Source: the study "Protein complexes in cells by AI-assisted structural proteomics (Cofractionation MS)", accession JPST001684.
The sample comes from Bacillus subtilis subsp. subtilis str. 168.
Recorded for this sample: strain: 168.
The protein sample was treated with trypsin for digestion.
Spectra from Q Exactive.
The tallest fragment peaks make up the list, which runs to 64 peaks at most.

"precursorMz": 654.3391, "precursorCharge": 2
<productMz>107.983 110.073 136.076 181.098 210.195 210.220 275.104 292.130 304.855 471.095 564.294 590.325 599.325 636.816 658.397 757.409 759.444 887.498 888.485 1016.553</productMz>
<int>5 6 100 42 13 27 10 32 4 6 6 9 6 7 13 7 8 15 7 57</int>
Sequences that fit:
1) YQEQTNQLRK	90%
Formula: C55H90N18O19
Monoisotopic mass: 1306.6630 Da
Intensity explained: 64%
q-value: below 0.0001
Source protein: Exodeoxyribonuclease 7 large subunit (xseA, P54521)
Position in protein: 363-372
Precursor neutral mass: 1306.664 Da
Peak assignments: imm. Y 136.08 | b2-NH3 275.10 | b2 292.13 | y9-NH3^2 564.29 | y5 658.40 | y6 759.44 | y7 887.50 | y8 1016.55